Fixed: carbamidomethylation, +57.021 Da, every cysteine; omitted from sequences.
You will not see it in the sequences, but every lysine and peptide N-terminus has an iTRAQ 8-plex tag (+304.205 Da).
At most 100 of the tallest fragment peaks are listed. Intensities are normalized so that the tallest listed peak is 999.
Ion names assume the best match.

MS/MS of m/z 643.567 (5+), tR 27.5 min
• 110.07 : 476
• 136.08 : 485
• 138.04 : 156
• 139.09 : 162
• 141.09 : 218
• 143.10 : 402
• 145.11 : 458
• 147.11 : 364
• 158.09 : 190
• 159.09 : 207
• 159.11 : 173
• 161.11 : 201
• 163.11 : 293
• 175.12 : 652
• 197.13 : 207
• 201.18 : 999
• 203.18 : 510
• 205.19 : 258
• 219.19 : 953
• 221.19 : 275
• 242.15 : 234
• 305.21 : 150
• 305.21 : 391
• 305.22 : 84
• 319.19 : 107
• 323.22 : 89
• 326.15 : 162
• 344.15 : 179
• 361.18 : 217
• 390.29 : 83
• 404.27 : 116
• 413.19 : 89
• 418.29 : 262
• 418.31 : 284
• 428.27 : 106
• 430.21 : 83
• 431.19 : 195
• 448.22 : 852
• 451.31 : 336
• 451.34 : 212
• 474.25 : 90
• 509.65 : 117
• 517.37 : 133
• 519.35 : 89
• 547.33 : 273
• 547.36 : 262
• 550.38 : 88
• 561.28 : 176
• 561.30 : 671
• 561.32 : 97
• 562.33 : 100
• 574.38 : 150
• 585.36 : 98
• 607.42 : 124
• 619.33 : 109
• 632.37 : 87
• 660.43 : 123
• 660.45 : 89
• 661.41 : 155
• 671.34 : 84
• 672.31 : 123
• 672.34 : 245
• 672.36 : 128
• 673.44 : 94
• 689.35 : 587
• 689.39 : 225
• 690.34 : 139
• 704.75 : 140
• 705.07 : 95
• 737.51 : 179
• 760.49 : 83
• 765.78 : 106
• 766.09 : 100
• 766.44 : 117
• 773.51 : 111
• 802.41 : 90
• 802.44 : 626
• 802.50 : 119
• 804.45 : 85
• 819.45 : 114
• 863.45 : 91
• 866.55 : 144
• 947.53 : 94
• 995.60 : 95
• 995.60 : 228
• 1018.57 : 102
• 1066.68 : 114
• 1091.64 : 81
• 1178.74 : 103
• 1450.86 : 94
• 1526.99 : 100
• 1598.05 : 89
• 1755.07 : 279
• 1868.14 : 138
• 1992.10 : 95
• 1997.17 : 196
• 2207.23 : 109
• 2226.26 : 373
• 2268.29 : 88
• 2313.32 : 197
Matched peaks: y1 +R at 175.12, y3 +GE at 361.18, y4 +S at 448.22, y5 +I at 561.30, y6 +Q at 689.35, y7 +L at 802.44, b1 +K at 737.51, b2 +E at 866.55, b3 +E at 995.60, b5 +VK at 1526.99, b5+++ at 509.65, b7 +VE at 1755.07, b8 +I at 1868.14, b9 +E at 1997.17, b10+++ +D at 704.75, b11 +N at 2226.26, b12 +S at 2313.32, y1-NH3 at 158.09, y3-NH3 at 344.15, y4-H2O at 430.21, y4-NH3 at 431.19, y6-H2O at 671.34, y6-NH3 at 672.34, int EVK at 661.41, intact tag at 305.21
Proposed sequence: KEEVKVEIEDNSVLQISGER
Reliability: firm, 99%
PTMs: only the fixed ones; Elemental formula: C118[13C]21H237N36[15N]3O46; Theoretical neutral mass: 3212.8020 Da; Share of listed intensity explained: 34%; Cleavages seen: 16 of 19; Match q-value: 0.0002

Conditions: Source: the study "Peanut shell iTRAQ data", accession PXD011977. Sample species: Arachis hypogaea. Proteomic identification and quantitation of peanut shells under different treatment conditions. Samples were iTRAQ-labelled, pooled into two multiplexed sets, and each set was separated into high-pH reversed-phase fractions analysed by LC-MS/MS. Sample details: run type: fraction series; material: shell; extract: high-pH reversed-phase peptide fraction; itraq channels: mixed treatment conditions. Digest: trypsin. Tandem mass spectra were obtained on TripleTOF 5600.